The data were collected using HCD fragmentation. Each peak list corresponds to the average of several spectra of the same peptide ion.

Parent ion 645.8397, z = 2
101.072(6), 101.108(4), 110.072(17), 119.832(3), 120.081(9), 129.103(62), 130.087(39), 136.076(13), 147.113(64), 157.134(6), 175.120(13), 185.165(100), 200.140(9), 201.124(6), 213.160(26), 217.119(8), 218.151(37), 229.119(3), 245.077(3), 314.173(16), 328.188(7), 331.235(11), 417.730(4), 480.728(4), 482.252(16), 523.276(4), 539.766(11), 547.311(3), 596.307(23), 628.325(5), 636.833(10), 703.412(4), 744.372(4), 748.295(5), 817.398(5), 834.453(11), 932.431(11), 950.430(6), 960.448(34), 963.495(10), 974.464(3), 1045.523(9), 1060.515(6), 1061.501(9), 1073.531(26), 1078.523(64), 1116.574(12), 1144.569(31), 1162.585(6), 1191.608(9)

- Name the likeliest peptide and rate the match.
  VIDEMRSELAK 0.99

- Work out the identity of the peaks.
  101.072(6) unknown, 101.108(4) imm K, 110.072(17) unknown, 119.832(3) unknown, 120.081(9) unknown, 129.103(62) y1-H2O, 130.087(39) y1-NH3, 136.076(13) unknown, 147.113(64) y1, 157.134(6) unknown, 175.120(13) unknown, 185.165(100) a2, 200.140(9) y2-H2O, 201.124(6) y2-NH3, 213.160(26) b2, 217.119(8) unknown, 218.151(37) y2, 229.119(3) int. ID, 245.077(3) int. DE, 314.173(16) int. ELA, 328.188(7) b3, 331.235(11) y3, 417.730(4) y7²⁺, 480.728(4) b8²⁺, 482.252(16) y8²⁺, 523.276(4) unknown, 539.766(11) y9²⁺, 547.311(3) y5, 596.307(23) y10²⁺, 628.325(5) unknown, 636.833(10) precursor-H2O²⁺, 703.412(4) y6, 744.372(4) b6, 748.295(5) unknown, 817.398(5) unknown, 834.453(11) y7, 932.431(11) unknown, 950.430(6) unknown, 960.448(34) b8, 963.495(10) y8, 974.464(3) unknown, 1045.523(9) unknown, 1060.515(6) y9-H2O, 1061.501(9) y9-NH3, 1073.531(26) b9, 1078.523(64) y9, 1116.574(12) a10, 1144.569(31) b10, 1162.585(6) unknown, 1191.608(9) y10